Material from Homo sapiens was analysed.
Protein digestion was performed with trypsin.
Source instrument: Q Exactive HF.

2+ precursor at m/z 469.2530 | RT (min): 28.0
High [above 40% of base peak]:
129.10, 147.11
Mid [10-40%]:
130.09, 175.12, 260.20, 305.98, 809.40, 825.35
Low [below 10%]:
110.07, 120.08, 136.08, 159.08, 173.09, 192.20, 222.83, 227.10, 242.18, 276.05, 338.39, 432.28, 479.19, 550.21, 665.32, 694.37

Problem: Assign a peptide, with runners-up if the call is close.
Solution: KDFDTALK (firm)

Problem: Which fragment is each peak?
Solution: {"147.11": "y1", "260.20": "y2", "432.28": "y4", "694.37": "y6", "809.40": "y7", "129.10": "y1-H2O", "130.09": "y1-NH3", "242.18": "y2-H2O", "227.10": "b2-NH3", "173.09": "internal TA", "120.08": "imm. F"}

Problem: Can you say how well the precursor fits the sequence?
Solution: Since the calculated m/z is 469.2531, the error works out to -0.2 ppm.

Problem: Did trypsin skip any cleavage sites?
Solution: Missed after K1; count 1.

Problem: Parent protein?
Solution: Stress-induced-phosphoprotein 1 (STIP1, P31948), residues 239 to 246.